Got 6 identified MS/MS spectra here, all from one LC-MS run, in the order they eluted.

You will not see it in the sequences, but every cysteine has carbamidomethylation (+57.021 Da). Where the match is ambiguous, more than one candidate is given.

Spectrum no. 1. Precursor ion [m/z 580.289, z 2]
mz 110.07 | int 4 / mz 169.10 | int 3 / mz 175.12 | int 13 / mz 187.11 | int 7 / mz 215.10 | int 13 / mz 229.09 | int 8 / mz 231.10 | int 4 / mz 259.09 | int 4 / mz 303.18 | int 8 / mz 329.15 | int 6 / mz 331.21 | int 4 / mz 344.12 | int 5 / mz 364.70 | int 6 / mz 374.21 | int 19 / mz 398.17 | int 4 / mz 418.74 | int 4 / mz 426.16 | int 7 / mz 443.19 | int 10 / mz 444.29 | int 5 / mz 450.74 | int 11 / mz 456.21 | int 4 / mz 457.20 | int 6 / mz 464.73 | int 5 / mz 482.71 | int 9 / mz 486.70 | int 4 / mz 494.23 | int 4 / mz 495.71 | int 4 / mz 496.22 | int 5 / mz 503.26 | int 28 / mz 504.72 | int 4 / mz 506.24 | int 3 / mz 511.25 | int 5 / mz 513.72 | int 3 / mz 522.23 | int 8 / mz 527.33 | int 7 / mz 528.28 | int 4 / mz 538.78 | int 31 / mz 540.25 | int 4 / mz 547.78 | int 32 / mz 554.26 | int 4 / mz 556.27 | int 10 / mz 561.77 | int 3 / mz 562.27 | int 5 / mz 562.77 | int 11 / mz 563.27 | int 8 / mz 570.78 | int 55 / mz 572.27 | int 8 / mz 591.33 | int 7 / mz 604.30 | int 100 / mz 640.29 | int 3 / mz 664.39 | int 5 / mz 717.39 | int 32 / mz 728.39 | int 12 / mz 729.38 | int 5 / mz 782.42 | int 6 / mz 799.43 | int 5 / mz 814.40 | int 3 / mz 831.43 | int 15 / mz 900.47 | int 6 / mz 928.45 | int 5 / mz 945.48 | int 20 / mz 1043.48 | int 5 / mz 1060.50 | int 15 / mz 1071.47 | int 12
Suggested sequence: VDNNLTEAQR
Posterior probability: 99%
Elemental formula: C46H78N16O19; Monoisotopic mass: 1158.5629 Da; Bond coverage: 9 of 9
Ions assigned:
* 175.12 = y1
* 187.11 = a2
* 215.10 = b2
* 229.09 = NN internal
* 231.10 = TE internal
* 303.18 = y2
* 329.15 = b3
* 344.12 = DNN internal
* 374.21 = y3
* 426.16 = b4-NH3
* 443.19 = b4
* 457.20 = DNNL internal
* 464.73 = y8-NH3^2
* 503.26 = y4
* 528.28 = a5
* 556.27 = b5
* 604.30 = y5
* 640.29 = b6-NH3
* 717.39 = y6
* 814.40 = y7-NH3
* 831.43 = y7
* 928.45 = y8-NH3
* 945.48 = y8
* 1043.48 = y9-NH3
* 1060.50 = y9

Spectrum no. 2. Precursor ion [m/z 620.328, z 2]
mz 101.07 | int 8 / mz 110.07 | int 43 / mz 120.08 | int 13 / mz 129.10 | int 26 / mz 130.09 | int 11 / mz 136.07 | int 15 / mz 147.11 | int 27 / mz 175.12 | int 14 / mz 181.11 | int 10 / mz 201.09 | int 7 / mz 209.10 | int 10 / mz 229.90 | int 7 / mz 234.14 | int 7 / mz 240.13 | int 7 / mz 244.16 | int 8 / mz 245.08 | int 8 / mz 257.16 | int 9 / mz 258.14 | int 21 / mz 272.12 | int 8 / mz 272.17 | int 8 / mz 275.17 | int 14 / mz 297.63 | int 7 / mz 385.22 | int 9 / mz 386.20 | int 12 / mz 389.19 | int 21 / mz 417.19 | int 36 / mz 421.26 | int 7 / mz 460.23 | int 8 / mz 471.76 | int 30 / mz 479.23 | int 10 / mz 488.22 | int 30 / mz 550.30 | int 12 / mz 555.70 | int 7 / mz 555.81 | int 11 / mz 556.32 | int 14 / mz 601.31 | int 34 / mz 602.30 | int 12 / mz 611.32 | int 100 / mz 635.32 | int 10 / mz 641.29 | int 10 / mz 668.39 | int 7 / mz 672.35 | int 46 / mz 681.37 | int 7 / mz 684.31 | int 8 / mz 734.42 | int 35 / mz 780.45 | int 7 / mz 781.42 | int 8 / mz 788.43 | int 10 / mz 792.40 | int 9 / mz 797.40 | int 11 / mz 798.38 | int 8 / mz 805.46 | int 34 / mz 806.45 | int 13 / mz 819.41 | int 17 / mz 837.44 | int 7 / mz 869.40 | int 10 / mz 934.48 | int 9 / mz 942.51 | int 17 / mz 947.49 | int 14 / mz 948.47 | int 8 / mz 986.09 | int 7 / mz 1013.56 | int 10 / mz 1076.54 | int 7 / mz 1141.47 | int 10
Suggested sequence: EPAHALAFQQK
Posterior probability: 99%
Elemental formula: C56H86N16O16; Monoisotopic mass: 1238.6408 Da; Bond coverage: 9 of 10
Ions assigned:
* 101.07 = imm(Q)
* 110.07 = imm(H)
* 120.08 = imm(F)
* 129.10 = y1-H2O
* 130.09 = y1-NH3
* 147.11 = y1
* 257.16 = y2-H2O
* 258.14 = y2-NH3
* 275.17 = y2
* 385.22 = y3-H2O
* 386.20 = y3-NH3
* 417.19 = b4-H2O
* 471.76 = y8^2
* 488.22 = b5-H2O
* 550.30 = y4
* 555.81 = y10^2
* 601.31 = b6-H2O
* 611.32 = parent-H2O^2
* 672.35 = b7-H2O
* 734.42 = y6
* 788.43 = y7-NH3
* 805.46 = y7
* 819.41 = b8-H2O
* 837.44 = b8
* 942.51 = y8
* 947.49 = b9-H2O
* 948.47 = b9-NH3
* 1013.56 = y9

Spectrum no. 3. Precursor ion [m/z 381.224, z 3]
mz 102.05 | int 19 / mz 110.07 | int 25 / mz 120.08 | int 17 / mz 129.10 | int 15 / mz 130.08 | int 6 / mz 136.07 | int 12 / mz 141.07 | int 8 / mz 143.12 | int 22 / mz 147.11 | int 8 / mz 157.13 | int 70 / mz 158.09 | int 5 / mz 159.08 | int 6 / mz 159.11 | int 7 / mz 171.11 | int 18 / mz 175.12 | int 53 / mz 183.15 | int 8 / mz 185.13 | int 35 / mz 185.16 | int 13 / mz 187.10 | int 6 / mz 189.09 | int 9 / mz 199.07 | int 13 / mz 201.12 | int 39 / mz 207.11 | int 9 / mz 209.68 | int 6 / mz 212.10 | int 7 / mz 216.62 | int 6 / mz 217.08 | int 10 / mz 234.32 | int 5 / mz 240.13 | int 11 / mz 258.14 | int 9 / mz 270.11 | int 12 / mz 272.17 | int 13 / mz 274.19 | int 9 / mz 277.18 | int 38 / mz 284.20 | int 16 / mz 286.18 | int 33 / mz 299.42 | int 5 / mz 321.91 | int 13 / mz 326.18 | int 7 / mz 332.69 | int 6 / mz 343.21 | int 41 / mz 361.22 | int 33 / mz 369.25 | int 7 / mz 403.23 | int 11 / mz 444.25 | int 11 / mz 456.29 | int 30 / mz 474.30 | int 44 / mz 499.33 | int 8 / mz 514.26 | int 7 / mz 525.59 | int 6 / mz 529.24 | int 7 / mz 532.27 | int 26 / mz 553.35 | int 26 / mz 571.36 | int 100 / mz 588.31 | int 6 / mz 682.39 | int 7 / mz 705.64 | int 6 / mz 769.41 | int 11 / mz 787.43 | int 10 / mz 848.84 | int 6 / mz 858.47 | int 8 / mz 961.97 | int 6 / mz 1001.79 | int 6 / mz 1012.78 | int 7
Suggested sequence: ALVASEPLSVR
Posterior probability: 99%
Elemental formula: C50H88N14O16; Monoisotopic mass: 1140.6503 Da; Bond coverage: 8 of 10
Ions assigned:
* 102.05 = imm(E)
* 141.07 = AS-H2O internal
* 143.12 = VA-CO internal
* 157.13 = a2
* 158.09 = y1-NH3
* 159.08 = AS internal
* 171.11 = VA internal
* 175.12 = y1
* 185.13 = b2
* 189.09 = SE-CO internal
* 199.07 = SE-H2O internal
* 201.12 = LS internal
* 217.08 = SE internal
* 240.13 = VAS-H2O internal
* 258.14 = VAS internal
* 274.19 = y2
* 277.18 = y5-H2O^2
* 284.20 = b3
* 286.18 = y5^2
* 343.21 = y3-H2O
* 361.22 = y3
* 456.29 = y4-H2O
* 474.30 = y4
* 553.35 = y5-H2O
* 571.36 = y5
* 682.39 = y6-H2O
* 769.41 = y7-H2O
* 787.43 = y7
* 858.47 = y8

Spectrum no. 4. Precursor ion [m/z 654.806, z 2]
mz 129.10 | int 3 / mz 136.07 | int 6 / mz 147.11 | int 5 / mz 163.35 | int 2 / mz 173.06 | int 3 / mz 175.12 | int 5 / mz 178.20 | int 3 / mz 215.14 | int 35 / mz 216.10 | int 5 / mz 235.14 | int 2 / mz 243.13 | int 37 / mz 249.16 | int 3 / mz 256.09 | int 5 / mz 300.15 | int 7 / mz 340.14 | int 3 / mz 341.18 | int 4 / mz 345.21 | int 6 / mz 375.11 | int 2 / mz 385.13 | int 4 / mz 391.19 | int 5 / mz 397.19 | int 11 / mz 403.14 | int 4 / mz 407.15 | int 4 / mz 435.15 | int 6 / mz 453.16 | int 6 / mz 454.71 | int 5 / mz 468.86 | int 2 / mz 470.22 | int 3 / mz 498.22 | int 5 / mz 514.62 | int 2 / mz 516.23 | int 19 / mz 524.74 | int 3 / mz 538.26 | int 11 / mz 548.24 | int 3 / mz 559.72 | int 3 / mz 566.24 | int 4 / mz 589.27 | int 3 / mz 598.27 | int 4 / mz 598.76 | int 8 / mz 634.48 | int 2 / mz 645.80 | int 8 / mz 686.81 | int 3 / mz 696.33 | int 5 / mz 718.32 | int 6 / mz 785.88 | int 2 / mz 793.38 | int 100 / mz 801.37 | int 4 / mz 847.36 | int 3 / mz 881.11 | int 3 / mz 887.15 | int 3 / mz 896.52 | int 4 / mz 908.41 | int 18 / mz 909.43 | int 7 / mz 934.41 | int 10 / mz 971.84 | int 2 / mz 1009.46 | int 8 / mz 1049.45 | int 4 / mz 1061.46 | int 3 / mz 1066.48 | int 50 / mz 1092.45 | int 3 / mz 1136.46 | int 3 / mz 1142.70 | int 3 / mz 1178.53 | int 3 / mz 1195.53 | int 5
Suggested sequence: LEGTDPGTFSER
Posterior probability: 99%
Elemental formula: C55H85N15O22; Monoisotopic mass: 1307.5994 Da; Bond coverage: 9 of 11
Ions assigned:
* 175.12 = y1
* 215.14 = a2
* 243.13 = b2
* 300.15 = b3
* 391.19 = y3
* 397.19 = y7^2
* 403.14 = EGTD internal
* 454.71 = y8^2
* 498.22 = b5-H2O
* 516.23 = b5
* 524.74 = y10-H2O^2
* 538.26 = y4
* 598.27 = y11^2
* 645.80 = parent-H2O^2
* 696.33 = y6
* 793.38 = y7
* 908.41 = y8
* 1009.46 = y9
* 1049.45 = y10-NH3
* 1066.48 = y10
* 1195.53 = y11

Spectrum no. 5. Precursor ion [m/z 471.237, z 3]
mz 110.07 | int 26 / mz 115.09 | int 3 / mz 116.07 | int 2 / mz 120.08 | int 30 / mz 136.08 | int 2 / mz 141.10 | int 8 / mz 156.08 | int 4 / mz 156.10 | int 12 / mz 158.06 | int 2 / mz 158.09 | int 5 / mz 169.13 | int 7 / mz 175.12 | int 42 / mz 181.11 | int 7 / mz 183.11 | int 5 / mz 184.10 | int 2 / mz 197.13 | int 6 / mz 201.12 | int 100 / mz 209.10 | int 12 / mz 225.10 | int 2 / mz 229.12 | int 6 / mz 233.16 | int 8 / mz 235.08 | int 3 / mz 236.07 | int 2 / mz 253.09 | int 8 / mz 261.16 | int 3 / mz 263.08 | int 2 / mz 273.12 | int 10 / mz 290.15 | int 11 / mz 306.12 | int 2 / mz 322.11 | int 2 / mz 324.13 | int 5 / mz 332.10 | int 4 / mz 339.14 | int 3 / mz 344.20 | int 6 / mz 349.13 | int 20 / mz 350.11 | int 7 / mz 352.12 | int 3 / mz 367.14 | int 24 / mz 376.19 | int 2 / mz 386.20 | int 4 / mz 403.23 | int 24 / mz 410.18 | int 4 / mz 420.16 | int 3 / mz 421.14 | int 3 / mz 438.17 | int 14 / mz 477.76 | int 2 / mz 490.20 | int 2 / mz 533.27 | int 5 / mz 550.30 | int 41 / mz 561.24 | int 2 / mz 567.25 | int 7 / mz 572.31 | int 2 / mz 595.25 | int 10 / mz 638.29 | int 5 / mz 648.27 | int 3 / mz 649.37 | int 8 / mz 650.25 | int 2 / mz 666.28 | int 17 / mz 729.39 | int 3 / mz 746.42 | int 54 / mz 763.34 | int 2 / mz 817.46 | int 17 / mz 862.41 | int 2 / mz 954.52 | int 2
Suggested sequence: DINDHAPVFLDR
Posterior probability: 99%
Elemental formula: C62H94N18O20; Monoisotopic mass: 1410.6892 Da; Bond coverage: 9 of 11
Ions assigned:
* 110.07 = imm(H)
* 120.08 = imm(F)
* 158.09 = y1-NH3
* 169.13 = PV-CO internal
* 175.12 = y1
* 181.11 = HA-CO internal
* 197.13 = PV internal
* 201.12 = a2
* 209.10 = HA internal
* 225.10 = DH-CO internal
* 229.12 = b2
* 233.16 = FL-CO internal
* 253.09 = DH internal
* 261.16 = FL internal
* 273.12 = y2-NH3
* 290.15 = y2
* 324.13 = DHA internal
* 344.20 = PVF internal
* 367.14 = NDH internal
* 376.19 = FLD internal
* 386.20 = y3-NH3
* 403.23 = y3
* 438.17 = NDHA internal
* 477.76 = y8^2
* 533.27 = y4-NH3
* 550.30 = y4
* 567.25 = a5
* 572.31 = PVFLD internal
* 595.25 = b5
* 638.29 = a6
* 648.27 = b6-H2O
* 649.37 = y5
* 666.28 = b6
* 729.39 = y6-NH3
* 746.42 = y6
* 763.34 = b7
* 817.46 = y7
* 862.41 = b8
* 954.52 = y8

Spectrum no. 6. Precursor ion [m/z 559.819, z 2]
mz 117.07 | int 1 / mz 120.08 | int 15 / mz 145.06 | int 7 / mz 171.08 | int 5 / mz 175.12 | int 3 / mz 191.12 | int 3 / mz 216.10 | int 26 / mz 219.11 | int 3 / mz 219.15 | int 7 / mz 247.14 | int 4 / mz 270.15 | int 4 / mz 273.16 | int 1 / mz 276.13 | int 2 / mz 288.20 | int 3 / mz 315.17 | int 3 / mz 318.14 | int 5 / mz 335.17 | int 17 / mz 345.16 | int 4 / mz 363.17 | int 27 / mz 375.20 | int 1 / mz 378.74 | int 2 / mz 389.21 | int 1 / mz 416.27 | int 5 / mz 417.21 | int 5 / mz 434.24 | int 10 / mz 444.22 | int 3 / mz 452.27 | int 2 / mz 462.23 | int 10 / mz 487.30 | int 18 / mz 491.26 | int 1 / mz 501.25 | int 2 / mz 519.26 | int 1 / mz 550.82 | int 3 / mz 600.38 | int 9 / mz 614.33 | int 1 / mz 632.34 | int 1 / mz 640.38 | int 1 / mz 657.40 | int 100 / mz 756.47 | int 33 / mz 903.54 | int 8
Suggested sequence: SGAFVGLAQLR
Posterior probability: 99%
Elemental formula: C50H83N15O14; Monoisotopic mass: 1117.6244 Da; Bond coverage: 9 of 10
Ions assigned:
* 117.07 = a2
* 120.08 = imm(F)
* 145.06 = b2
* 175.12 = y1
* 191.12 = AF-CO internal
* 216.10 = b3
* 219.11 = AF internal
* 219.15 = FV-CO internal
* 247.14 = FV internal
* 276.13 = GAF internal
* 288.20 = y2
* 335.17 = a4
* 345.16 = b4-H2O
* 363.17 = b4
* 375.20 = GAFV internal
* 378.74 = y7^2
* 416.27 = y3
* 434.24 = a5
* 444.22 = b5-H2O
* 452.27 = y8^2
* 462.23 = b5
* 487.30 = y4
* 491.26 = a6
* 501.25 = b6-H2O
* 519.26 = b6
* 550.82 = parent-H2O^2
* 600.38 = y5
* 614.33 = b7-H2O
* 632.34 = b7
* 640.38 = y6-NH3
* 657.40 = y6
* 756.47 = y7
* 903.54 = y8

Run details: Sample conditions: run type: standard. Fragmentation used: HCD. The sample consists of synthetic peptides.